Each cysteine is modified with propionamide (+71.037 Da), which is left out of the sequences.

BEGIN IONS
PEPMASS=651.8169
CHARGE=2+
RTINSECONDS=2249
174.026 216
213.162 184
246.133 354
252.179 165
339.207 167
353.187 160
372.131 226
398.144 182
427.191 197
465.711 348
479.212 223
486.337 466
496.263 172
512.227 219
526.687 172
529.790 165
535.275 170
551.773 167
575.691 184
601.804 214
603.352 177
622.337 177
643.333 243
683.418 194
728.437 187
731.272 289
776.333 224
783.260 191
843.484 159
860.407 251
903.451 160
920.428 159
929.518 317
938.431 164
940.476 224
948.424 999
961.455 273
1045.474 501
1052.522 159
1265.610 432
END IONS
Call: GLSPATTYYCR - 0.90
Molecular formula: C57H87N15O18S
Calculated monoisotopic mass: 1301.6074 Da
Precursor mass error: +9.1 ppm
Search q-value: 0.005
Protein's organism: Homo sapiens
Neutral mass: 1301.619 Da
Peak assignments: {"465.711": "y(7)-H2O++", "512.227": "y(3)", "776.333": "y(5)", "948.424": "y(7)", "1045.474": "y(8)"}

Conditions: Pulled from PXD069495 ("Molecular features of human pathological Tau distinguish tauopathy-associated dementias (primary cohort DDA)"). The sample comes from Homo sapiens. Sample conditions: material: cerebral cortex; clinical group: chronic traumatic encephalopathy; extract: sarkosyl-insoluble fraction. Cleaved with trypsin. Instrument of acquisition: timsTOF Pro.